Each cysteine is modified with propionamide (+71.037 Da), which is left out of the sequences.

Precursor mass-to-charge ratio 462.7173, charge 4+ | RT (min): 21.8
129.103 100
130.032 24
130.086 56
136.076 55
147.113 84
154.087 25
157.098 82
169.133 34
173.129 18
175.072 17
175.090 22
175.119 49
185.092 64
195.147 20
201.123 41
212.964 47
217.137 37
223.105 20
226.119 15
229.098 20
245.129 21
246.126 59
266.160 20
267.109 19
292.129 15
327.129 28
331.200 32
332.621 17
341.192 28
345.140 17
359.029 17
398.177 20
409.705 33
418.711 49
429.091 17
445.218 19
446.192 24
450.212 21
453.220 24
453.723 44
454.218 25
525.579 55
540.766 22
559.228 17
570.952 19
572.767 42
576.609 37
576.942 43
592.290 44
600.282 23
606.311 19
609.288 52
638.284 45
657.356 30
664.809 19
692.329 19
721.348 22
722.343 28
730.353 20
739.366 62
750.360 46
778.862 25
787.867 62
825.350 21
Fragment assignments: {"147.11": "y(1)", "331.20": "y(3)", "606.31": "y(6)", "750.36": "y(8)", "540.77": "y(11)++", "609.29": "y(12)++", "730.35": "y(14)++", "787.87": "y(15)++", "525.58": "y(15)+++", "129.10": "y(1)-H2O", "130.09": "y(1)-NH3", "157.10": "y(3)-H2O++", "600.28": "y(12)-H2O++", "664.81": "y(13)-H2O++", "721.35": "y(14)-H2O++", "778.86": "y(15)-H2O++", "246.13": "a(2)"}
Rank 1: CVDLEHSDKGSTSSPSK (0.99)
Modifications: only the fixed ones
Chemical formula: C74H122N22O31S
Explained intensity: 36%
Backbone bonds with an ion: 8 of 16

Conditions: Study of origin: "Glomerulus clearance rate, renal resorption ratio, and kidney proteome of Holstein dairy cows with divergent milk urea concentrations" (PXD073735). Derived from Bos taurus. Experimental condition: strain: German Holstein; material: kidney cortex and medulla; medium: total mixed ration, 15% crude protein. The protease here was trypsin. Data acquired on Q Exactive HF.